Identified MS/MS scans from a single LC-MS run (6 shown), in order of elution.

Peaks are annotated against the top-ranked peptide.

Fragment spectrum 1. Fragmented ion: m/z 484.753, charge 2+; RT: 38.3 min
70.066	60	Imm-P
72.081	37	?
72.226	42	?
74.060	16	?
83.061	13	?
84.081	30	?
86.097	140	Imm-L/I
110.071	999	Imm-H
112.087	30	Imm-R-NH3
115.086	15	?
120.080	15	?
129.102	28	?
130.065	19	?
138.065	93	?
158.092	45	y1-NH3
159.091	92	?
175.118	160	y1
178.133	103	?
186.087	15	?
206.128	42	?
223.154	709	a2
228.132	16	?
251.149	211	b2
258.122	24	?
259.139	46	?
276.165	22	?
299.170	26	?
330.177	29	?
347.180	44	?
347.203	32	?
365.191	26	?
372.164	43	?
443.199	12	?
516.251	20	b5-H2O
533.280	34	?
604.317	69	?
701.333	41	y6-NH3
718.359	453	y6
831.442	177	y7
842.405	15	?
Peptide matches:
1. HIEGPM(+15.99)LR (85%)
Mods: oxidation on M6
Explained intensity: 75%
From protein: Histidinol-phosphate aminotransferase (hisC, A0A0K2G736)
Neutral mass: 967.491 Da

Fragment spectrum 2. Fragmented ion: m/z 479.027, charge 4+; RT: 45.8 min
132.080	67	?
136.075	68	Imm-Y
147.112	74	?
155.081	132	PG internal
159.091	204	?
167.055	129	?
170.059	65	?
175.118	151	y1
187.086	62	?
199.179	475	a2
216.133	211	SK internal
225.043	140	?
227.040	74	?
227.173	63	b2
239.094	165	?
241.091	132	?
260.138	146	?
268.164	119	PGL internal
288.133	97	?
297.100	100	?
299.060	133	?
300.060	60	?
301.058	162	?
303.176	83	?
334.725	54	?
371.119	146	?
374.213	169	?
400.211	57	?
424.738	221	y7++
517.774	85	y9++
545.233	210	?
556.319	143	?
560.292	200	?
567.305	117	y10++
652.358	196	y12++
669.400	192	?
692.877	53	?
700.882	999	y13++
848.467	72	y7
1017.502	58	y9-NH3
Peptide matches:
1. LIASKPGLVADVAYRPSR (90%)
Mods: none
Explained intensity: 49%
From protein: Uncharacterized protein (NITMOv2_4556, A0A0K2GJ21)
Neutral mass: 1912.079 Da

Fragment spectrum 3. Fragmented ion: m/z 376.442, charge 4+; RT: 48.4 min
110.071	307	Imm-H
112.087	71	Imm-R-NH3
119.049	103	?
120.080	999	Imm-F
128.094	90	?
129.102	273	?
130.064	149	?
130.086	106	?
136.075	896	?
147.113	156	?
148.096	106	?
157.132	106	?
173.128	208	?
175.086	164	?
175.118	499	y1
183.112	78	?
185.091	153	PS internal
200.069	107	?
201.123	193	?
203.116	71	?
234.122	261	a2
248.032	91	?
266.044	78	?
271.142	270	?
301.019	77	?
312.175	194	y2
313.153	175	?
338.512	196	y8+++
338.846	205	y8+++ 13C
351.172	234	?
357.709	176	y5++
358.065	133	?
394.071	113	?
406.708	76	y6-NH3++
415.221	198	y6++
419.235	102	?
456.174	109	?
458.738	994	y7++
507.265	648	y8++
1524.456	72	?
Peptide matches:
1. NFLDPSDRFVHR (99%)
Mods: none
Explained intensity: 54%
From protein: Glycine dehydrogenase (decarboxylating) (gcvP, A0A0K2G6R6)
Neutral mass: 1501.739 Da

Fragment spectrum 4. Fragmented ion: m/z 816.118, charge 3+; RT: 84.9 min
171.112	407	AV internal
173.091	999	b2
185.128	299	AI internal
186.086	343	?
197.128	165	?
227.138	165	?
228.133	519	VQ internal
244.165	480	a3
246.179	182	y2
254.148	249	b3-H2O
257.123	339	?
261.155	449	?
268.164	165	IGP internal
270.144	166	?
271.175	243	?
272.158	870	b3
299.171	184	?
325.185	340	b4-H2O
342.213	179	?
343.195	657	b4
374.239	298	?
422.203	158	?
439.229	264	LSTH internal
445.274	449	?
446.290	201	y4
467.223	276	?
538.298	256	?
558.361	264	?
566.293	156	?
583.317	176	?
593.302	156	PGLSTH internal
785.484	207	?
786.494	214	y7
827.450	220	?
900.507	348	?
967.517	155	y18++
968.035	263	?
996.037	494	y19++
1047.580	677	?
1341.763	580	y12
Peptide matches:
1. TAVAIGPGLSTHPETVELVQSLVK (90%)
Mods: none
Explained intensity: 55%
From protein: Bifunctional NAD(P)H-hydrate repair enzyme (nnr, A0A0K2GIS6)
Neutral mass: 2445.332 Da

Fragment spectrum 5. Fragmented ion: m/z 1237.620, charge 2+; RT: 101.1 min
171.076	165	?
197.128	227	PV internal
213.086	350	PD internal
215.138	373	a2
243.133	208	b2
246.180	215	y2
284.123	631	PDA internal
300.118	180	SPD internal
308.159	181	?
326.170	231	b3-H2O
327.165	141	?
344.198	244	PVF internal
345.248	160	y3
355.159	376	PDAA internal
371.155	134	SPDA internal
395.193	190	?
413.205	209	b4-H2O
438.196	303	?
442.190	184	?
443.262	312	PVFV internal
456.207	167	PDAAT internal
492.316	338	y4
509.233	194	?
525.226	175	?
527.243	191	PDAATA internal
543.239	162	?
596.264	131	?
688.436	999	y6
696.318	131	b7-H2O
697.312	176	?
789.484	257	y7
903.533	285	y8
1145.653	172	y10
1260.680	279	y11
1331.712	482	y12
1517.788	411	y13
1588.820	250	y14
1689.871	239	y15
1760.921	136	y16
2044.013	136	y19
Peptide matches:
1. EITSPDAATAWADELNTPVFVVK (99%)
Mods: none
Explained intensity: 81%
From protein: Succinate--CoA ligase [ADP-forming] subunit beta (sucC, A0A0K2G945)
Neutral mass: 2473.225 Da

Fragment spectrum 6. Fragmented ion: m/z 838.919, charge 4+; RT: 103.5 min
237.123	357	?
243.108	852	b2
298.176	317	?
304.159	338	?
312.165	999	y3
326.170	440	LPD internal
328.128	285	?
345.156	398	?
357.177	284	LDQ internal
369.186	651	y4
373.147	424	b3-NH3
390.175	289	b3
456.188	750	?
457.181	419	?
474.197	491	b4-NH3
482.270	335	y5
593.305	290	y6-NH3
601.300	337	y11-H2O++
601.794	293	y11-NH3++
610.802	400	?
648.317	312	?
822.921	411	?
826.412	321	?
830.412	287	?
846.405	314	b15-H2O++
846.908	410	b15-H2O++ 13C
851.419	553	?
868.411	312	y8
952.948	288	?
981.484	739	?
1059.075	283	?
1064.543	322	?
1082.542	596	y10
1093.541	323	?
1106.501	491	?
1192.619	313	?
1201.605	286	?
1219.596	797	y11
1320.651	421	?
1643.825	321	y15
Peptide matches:
1. QNFTLDQLDQAHNALPDIVHTLEEQLGHGV (90%)
Mods: none
Explained intensity: 49%
From protein: Putative helicase (NITMOv2_3787, A0A0K2GGT4)
Neutral mass: 3351.647 Da

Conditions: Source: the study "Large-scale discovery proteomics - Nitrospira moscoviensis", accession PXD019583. The sample derives from Nitrospira moscoviensis. Sample details: run type: fraction series; strain: M-1; genome: NZ_CP011801.1; material: cells; medium: NOB mineral salts medium with nitrite; setting: membrane bioreactor, steady state; extract: soluble protein fraction, high pH reversed-phase fractionated; fraction: high pH fraction 6. Proteins were cut into peptides with trypsin. Instrument | Q Exactive.